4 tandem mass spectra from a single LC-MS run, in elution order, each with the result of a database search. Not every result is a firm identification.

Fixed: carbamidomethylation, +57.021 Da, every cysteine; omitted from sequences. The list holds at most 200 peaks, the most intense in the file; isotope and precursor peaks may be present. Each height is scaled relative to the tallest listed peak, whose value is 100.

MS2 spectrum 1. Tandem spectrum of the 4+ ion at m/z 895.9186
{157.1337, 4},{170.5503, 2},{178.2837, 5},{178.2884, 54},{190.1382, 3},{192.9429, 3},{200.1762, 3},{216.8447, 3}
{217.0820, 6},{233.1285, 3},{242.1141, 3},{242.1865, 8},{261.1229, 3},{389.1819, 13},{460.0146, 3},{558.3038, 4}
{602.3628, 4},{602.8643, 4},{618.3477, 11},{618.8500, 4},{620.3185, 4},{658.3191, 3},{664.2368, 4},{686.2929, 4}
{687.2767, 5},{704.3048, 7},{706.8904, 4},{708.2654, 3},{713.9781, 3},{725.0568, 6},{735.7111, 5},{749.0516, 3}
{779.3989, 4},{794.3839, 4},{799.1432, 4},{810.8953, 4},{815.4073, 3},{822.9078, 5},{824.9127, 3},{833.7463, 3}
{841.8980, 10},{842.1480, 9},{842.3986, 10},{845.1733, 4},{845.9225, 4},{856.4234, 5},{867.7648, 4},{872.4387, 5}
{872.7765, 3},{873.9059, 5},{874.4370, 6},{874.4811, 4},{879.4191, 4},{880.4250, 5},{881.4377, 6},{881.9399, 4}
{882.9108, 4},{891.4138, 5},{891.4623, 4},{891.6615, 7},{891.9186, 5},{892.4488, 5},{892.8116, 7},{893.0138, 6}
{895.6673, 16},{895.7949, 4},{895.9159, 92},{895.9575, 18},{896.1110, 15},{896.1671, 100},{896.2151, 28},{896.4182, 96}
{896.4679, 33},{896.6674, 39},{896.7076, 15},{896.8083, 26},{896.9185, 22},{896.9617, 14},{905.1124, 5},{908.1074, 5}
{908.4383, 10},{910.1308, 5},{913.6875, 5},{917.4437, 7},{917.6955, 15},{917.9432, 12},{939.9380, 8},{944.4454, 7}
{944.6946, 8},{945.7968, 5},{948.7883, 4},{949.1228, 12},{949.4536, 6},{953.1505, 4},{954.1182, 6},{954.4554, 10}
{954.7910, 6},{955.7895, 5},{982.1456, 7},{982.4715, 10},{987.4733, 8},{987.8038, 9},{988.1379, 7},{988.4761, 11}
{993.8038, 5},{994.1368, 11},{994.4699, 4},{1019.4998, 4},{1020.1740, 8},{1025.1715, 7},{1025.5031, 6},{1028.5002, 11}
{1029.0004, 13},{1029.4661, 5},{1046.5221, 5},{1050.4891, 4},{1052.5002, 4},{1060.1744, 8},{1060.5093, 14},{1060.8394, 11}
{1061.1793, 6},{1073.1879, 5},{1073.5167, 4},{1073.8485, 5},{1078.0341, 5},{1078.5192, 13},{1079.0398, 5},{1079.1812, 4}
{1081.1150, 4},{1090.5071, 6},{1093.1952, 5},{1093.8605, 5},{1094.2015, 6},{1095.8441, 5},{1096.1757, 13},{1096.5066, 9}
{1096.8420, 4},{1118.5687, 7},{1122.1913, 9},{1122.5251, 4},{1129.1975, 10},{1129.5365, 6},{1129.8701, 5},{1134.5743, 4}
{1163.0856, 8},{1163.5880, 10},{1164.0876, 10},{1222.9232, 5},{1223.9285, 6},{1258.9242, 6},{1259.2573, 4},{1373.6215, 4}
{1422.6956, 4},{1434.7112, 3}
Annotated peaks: b2 (217.0820), y8-H2O (856.4234), y31++++ (873.9059), y8 (874.4370), p-NH3++++ (891.4138), p-NH3++++ 13C (891.6615), p-NH3++++ 13C2 (891.9186), p++++ (895.6673), p++++ 13C (895.9159), p++++ 13C2 (896.1671), p++++ 13C3 (896.4182), y25+++ (905.1124), y26+++ (948.7883), y26+++ 13C (949.1228), y26+++ 13C2 (949.4536), y28+++ (1019.4998), y19++ (1028.5002), y19++ 13C (1029.0004), y10 (1046.5221), y20++ (1078.0341), y21++ (1134.5743), y22++ (1163.0856), y22++ 13C (1163.5880), y22++ 13C2 (1164.0876)
Rank 1: SEM(+15.99)CLVMEQMGLVVEAHHHEVATAGQNEVATR at M+1
Chance of being right: 35%
Alternatives: SEMCLVM(+15.99)EQMGLVVEAHHHEVATAGQNEVATR at M+1 (confidence 30%); SEMCLVMEQM(+15.99)GLVVEAHHHEVATAGQNEVATR at M+1 (confidence 20%)
Localization is not certain.

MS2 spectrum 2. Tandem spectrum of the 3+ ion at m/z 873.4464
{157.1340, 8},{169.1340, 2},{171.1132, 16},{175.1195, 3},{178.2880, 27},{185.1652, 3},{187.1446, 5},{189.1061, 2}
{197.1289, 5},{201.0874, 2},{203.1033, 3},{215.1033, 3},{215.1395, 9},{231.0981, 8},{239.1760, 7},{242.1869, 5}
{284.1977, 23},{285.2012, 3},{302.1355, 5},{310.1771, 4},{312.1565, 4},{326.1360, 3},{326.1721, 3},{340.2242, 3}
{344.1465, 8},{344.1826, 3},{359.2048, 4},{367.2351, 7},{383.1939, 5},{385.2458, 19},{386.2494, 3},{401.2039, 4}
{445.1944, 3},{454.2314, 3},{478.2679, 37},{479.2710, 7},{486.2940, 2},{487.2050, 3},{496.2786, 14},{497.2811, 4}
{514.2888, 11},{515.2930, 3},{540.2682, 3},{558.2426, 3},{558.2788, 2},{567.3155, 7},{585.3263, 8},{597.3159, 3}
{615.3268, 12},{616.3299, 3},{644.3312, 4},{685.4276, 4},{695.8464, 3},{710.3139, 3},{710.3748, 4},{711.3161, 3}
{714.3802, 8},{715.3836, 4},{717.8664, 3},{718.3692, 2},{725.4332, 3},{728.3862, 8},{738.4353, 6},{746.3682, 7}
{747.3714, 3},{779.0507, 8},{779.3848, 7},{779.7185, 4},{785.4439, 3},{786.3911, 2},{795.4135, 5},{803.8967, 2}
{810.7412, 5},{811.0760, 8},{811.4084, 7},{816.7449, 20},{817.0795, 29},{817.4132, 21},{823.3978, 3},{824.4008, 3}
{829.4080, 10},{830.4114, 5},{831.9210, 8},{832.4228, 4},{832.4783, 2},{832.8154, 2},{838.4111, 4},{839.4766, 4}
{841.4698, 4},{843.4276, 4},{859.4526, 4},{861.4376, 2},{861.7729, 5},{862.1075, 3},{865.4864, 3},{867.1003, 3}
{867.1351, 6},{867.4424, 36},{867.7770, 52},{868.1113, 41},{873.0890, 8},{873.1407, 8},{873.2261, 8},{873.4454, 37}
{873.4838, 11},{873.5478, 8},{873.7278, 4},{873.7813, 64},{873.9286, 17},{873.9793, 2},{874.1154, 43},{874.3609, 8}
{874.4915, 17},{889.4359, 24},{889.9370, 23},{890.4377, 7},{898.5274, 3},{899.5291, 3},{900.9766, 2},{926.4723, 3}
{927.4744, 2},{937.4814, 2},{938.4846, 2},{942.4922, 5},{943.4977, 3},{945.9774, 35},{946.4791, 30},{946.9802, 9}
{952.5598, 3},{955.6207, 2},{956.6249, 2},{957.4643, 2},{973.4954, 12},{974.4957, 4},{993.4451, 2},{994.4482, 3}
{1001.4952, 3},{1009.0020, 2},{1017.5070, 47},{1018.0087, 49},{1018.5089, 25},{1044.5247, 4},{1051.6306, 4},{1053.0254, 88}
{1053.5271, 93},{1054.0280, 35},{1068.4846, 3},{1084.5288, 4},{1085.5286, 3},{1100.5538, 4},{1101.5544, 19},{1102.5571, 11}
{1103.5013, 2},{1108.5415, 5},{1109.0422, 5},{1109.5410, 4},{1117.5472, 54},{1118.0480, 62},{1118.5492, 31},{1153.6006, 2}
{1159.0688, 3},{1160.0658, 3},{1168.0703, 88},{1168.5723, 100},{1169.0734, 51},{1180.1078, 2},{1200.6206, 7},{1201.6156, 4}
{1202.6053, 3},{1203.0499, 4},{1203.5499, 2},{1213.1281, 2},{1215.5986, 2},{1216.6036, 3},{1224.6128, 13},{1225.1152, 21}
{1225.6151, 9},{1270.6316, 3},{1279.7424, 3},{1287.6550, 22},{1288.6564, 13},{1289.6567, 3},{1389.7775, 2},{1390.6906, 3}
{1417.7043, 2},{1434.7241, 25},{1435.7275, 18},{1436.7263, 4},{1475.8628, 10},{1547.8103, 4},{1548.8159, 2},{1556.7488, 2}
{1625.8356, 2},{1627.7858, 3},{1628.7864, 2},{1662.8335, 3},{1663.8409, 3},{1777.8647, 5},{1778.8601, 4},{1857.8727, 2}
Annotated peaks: b2 (171.1132), int(LT-CO) (187.1446), int(LT-H2O) (197.1289), int(EA) (201.0874), int(TE-CO) (203.1033), int(AE(+14.02)) (215.1033), int(LT) (215.1395), int(TE) (231.0981), b3 (284.1977), b3 13C (285.2012), int(TEA) (302.1355), y2 (310.1771), int(EAE(+14.02)-H2O) (326.1360), int(LTE-H2O) (326.1721), int(EAE(+14.02)) (344.1465), int(LTE) (344.1826), b4-H2O (367.2351), b4 (385.2458), b4 13C (386.2494), int(TEAE(+14.02)) (445.1944), y4 (478.2679), y4 13C (479.2710), a5 (486.2940), int(E(+14.02)LDD) (487.2050), b5-H2O (496.2786), b5-H2O 13C (497.2811), b5 (514.2888), b5 13C (515.2930), b6-H2O (567.3155), b6 (585.3263), y5 (615.3268), y5 13C (616.3299), y11++ (644.3312), b7-H2O (710.3748), y12++ (717.8664), y12++ 13C (718.3692), b7 (728.3862), y6 (746.3682), y6 13C (747.3714), y20+++ (779.0507), y20+++ 13C (779.3848), y20+++ 13C2 (779.7185), y21+++ (816.7449), y21+++ 13C (817.0795), y21+++ 13C2 (817.4132), y14++ (831.9210), y14++ 13C (832.4228), b8 (841.4698), y7 (859.4526), p-H2O+++ (867.4424), p-H2O+++ 13C (867.7770), p-H2O+++ 13C2 (868.1113), p+++ (873.4454), y15++ (889.4359), y15++ 13C (889.9370), y15++ 13C2 (890.4377), y16++ (945.9774), y16++ 13C (946.4791), y16++ 13C2 (946.9802), y8 (973.4954), y8 13C (974.4957), y17-NH3++ (1009.0020), y17++ (1017.5070), y17++ 13C (1018.0087), y17++ 13C2 (1018.5089), y18++ (1053.0254), y18++ 13C (1053.5271), y18++ 13C2 (1054.0280), y9-NH3 (1084.5288), y9-NH3 13C (1085.5286), y9 (1101.5544), y9 13C (1102.5571), y19-H2O++ (1108.5415), y19-H2O++ 13C (1109.0422), y19-H2O++ 13C2 (1109.5410), y19++ (1117.5472), y19++ 13C (1118.0480), y19++ 13C2 (1118.5492), y20-H2O++ (1159.0688), y20++ (1168.0703), y20++ 13C (1168.5723), y20++ 13C2 (1169.0734), y10 (1200.6206), y10 13C (1201.6156), y21-H2O++ (1215.5986), y21++ (1224.6128), y21++ 13C (1225.1152), y21++ 13C2 (1225.6151), y11-NH3 (1270.6316), y11 (1287.6550), y11 13C (1288.6564), y11 13C2 (1289.6567), y12-NH3 (1417.7043), y12 (1434.7241), y12 13C (1435.7275), y12 13C2 (1436.7263), y13 (1547.8103), y13 13C (1548.8159), y14 (1662.8335), y14 13C (1663.8409), y15 (1777.8647), y15 13C (1778.8601)
Rank 1: GLLTEAE(+14.02)LDDIFSVQNLMHPAYK
Chance of being right: 90%
Alternatives: n/a

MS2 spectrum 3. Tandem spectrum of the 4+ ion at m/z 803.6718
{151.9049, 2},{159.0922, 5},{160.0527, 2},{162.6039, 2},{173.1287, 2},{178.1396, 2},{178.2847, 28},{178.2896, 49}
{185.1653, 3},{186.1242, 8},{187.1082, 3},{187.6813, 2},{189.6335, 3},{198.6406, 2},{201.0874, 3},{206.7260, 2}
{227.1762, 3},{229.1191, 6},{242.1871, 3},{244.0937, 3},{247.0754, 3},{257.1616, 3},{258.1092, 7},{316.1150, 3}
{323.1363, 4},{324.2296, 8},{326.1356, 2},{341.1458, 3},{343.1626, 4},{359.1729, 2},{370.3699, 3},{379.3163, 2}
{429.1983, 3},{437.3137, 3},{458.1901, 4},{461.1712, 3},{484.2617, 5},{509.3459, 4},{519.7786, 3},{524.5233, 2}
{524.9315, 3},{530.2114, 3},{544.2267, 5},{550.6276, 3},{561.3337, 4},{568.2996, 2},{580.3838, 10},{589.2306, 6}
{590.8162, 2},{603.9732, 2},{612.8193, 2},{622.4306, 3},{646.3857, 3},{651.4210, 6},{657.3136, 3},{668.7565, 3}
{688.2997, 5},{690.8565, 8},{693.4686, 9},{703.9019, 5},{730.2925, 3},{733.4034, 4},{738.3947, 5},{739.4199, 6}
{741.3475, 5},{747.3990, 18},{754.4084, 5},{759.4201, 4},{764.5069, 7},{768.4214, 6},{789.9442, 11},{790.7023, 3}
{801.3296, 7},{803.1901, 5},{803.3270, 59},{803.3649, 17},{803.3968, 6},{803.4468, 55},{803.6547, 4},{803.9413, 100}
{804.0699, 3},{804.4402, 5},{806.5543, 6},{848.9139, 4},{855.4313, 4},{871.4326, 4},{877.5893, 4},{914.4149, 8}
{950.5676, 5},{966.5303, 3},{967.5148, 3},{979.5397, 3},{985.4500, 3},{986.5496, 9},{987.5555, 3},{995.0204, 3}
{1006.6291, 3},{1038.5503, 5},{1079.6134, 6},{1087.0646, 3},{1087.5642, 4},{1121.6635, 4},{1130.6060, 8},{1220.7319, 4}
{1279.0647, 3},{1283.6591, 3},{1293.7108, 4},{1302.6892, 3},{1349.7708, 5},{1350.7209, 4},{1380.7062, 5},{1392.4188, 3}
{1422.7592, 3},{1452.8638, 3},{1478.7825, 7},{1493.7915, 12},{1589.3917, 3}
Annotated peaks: W immonium (159.0922), b2 (229.1191), b7 (741.3475), b9 (967.5148), y8 (986.5496), y8 13C (987.5555), b10 (1038.5503), y20++ (1087.0646), y20++ 13C (1087.5642), y10 (1130.6060), y12 (1302.6892)
Rank 1: VEATPQDIIAWTEGNALVATGSPFNPVVWK at M+1
Chance of being right: 60%
Alternatives: something else (confidence 40%)

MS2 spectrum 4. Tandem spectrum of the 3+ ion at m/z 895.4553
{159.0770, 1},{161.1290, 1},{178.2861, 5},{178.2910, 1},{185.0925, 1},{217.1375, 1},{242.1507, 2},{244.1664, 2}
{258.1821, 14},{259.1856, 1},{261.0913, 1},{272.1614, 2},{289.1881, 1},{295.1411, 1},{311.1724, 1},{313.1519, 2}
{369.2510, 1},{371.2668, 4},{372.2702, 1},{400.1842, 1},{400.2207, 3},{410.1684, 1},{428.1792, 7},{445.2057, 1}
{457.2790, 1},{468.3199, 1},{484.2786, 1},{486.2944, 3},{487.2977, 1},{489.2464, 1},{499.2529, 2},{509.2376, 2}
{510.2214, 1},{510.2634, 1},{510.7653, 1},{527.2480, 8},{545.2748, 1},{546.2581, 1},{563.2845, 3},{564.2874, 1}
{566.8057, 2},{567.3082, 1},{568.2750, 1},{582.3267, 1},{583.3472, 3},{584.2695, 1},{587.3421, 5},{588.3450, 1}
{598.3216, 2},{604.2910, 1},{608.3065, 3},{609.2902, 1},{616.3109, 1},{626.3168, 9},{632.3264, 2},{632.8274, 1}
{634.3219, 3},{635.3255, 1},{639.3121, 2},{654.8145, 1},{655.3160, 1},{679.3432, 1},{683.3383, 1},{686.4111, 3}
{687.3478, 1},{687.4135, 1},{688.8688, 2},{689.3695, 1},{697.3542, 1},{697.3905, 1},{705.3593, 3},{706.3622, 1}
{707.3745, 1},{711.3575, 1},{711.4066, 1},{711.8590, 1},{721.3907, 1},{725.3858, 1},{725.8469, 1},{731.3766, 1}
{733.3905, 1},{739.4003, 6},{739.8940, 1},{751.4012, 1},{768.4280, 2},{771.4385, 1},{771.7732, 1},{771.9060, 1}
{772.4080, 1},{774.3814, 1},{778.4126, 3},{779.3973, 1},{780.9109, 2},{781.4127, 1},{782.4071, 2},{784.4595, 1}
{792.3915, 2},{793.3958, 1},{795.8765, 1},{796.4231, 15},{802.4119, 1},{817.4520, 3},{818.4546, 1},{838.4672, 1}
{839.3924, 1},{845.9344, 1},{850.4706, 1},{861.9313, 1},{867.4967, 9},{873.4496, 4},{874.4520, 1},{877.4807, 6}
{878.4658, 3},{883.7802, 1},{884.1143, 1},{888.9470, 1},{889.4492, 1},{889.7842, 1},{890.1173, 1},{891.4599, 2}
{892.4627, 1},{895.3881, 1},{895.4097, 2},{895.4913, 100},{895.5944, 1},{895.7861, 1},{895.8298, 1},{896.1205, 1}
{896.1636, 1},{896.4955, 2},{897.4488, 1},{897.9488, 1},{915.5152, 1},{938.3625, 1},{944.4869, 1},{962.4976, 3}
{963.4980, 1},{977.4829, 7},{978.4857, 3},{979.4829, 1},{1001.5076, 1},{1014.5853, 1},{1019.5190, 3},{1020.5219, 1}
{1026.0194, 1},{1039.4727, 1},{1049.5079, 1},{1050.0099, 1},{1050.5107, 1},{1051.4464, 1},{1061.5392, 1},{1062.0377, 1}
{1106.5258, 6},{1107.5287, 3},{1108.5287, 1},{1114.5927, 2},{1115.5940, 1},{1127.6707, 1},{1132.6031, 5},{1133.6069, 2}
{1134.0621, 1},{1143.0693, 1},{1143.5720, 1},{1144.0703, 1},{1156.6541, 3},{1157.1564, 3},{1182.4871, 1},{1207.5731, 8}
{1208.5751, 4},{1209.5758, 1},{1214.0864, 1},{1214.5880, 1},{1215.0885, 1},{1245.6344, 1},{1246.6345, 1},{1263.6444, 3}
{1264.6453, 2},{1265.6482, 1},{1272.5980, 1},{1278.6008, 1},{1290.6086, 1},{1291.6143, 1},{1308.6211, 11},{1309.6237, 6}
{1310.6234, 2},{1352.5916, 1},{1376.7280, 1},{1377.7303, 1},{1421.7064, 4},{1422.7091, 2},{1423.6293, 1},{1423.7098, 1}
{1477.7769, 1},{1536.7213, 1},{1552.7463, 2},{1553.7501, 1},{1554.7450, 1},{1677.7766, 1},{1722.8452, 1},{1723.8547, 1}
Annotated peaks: no assignments
Rank 1: unknown

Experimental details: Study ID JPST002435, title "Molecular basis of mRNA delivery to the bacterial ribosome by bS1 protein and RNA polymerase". The analysed material came from Escherichia coli. Conditions of this sample: fraction: peptide SEC fraction 6. Enzyme used for proteolysis: trypsin. Instrument: Orbitrap Fusion Lumos; fragmentation: HCD.